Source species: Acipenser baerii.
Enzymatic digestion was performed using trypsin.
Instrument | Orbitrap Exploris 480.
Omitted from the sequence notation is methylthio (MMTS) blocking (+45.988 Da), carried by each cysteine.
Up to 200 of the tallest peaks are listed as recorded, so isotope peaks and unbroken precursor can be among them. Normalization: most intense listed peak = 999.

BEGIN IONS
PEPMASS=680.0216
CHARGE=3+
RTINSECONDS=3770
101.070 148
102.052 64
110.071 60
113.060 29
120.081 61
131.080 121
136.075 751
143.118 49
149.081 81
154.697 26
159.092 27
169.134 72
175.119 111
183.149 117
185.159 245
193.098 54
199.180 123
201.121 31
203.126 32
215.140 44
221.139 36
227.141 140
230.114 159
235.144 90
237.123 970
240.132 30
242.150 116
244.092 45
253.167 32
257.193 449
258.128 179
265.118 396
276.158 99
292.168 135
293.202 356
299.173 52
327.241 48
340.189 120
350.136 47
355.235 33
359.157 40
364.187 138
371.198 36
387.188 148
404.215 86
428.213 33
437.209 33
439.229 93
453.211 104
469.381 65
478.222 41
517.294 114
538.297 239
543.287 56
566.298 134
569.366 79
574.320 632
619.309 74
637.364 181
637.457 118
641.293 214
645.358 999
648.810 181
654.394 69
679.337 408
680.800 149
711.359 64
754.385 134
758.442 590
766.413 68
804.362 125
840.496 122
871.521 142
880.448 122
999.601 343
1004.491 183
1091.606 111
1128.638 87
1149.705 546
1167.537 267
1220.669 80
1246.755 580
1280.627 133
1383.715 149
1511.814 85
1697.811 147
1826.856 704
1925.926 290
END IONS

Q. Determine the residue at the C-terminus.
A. K, that is, lysine.

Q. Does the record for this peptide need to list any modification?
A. No, none to report.

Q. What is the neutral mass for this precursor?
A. Multiplying (m/z − 1.00728) by 3 gives a neutral mass of 2037.043 Da.

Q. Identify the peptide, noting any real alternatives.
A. TYVYKYEGYLLAGLQEK
Confidence: very strong, 99%

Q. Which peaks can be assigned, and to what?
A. 276.158 y2+; 404.215 y3+; 517.294 y4+; 574.320 y5+; 645.358 y6+; 758.442 y7+; 871.521 y8+; 1091.606 y10+; 1220.669 y11+; 1383.715 y12+; 1511.814 y13+; 265.118 b2+; 364.187 b3+; 1167.537 b9+; 1280.627 b10+; 387.188 y3-NH3+; 237.123 a2+; 242.150 LQ internal; 292.168 YK internal; 299.173 GLQ internal; 350.136 YEG internal; 355.235 LLAG internal; 428.213 GLQE internal; 101.070 Q immonium; 136.075 Y immonium

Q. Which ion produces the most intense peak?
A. m/z: 645.358 | Ion: y6+ | Description: the last 6 residues (AGLQEK), charge 1+